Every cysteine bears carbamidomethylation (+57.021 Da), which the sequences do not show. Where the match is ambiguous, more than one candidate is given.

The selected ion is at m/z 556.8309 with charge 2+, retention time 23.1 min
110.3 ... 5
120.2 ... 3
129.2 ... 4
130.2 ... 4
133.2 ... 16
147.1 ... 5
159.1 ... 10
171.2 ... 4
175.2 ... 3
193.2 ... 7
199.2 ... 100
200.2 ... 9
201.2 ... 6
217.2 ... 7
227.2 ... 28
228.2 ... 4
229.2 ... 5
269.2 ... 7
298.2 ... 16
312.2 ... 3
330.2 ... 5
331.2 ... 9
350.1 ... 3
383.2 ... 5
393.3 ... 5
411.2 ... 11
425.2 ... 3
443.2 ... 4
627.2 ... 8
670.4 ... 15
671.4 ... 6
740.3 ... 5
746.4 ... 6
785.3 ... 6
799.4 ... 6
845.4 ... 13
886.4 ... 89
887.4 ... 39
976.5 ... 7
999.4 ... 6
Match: LISEIPEALK (95%)
Mods: none; Calculated mass: 1111.6489 Da; Cleavages seen: 6 of 9
What each peak is:
110.3 ... 5 <?>
120.2 ... 3 <?>
129.2 ... 4 <?>
130.2 ... 4 <?>
133.2 ... 16 <?>
147.1 ... 5 <y1>
159.1 ... 10 <?>
171.2 ... 4 <?>
175.2 ... 3 <?>
193.2 ... 7 <?>
199.2 ... 100 <a2>
200.2 ... 9 <?>
201.2 ... 6 <?>
217.2 ... 7 <?>
227.2 ... 28 <b2>
228.2 ... 4 <?>
229.2 ... 5 <?>
269.2 ... 7 <?>
298.2 ... 16 <?>
312.2 ... 3 <?>
330.2 ... 5 <?>
331.2 ... 9 <y3>
350.1 ... 3 <?>
383.2 ... 5 <?>
393.3 ... 5 <?>
411.2 ... 11 <?>
425.2 ... 3 <b4-H2O>
443.2 ... 4 <?>
627.2 ... 8 <?>
670.4 ... 15 <y6>
671.4 ... 6 <y6 isotope>
740.3 ... 5 <?>
746.4 ... 6 <?>
785.3 ... 6 <?>
799.4 ... 6 <y7>
845.4 ... 13 <?>
886.4 ... 89 <y8>
887.4 ... 39 <y8 isotope>
976.5 ... 7 <?>
999.4 ... 6 <y9>

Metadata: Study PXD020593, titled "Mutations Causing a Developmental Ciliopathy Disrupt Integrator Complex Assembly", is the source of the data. The study covers Drosophila melanogaster and Homo sapiens. Recorded for this sample: strain: S2. Cleavage enzyme: trypsin. Instrument = Orbitrap Fusion. Fragment tolerance: 0.5 m/z.